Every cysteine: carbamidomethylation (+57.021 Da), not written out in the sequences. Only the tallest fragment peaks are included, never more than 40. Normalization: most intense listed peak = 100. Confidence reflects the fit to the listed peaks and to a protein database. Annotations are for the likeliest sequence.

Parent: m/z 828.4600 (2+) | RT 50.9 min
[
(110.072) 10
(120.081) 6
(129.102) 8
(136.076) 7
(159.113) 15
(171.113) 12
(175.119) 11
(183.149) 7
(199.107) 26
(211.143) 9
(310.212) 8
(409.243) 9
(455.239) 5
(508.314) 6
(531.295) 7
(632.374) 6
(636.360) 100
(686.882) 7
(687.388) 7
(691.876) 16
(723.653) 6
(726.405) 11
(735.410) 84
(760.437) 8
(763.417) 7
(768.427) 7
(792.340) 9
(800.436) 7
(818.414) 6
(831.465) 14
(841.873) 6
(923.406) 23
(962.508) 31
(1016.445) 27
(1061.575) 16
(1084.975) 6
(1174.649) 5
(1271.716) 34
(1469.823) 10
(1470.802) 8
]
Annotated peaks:
m/z 175.119: y1 +R
m/z 632.374: y5
m/z 760.437: y6 +Q
m/z 831.465: y7 +A
m/z 962.508: y8 +M
m/z 1061.575: y9 +V
m/z 531.295: y9++
m/z 1174.649: y10 +L
m/z 1271.716: y11 +P
m/z 636.360: y11++
m/z 686.882: y12++ +T
m/z 1469.823: y13 +P
m/z 735.410: y13++
m/z 726.405: y13-H2O++
m/z 159.113: a2
m/z 171.113: internal PT-CO
m/z 183.149: internal PL-CO
m/z 199.107: internal PT
m/z 211.143: internal PL
m/z 310.212: internal PLV
m/z 409.243: internal PTPL
m/z 508.314: internal PTPLV
m/z 687.388: y12++ isotope
Best candidate: SVPTPLVMAQKISER (prob. 99%)
Protein match: Proline and serine-rich protein 2 (PROSER2, Q86WR7)
Position in protein: 190-204
Protein's organism: Homo sapiens
Residues whose order the peaks leave open: S1-V2, K11-E14

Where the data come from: Derived from Homo sapiens. The proteins underwent trypsin digestion. MS/MS fragmentation: HCD.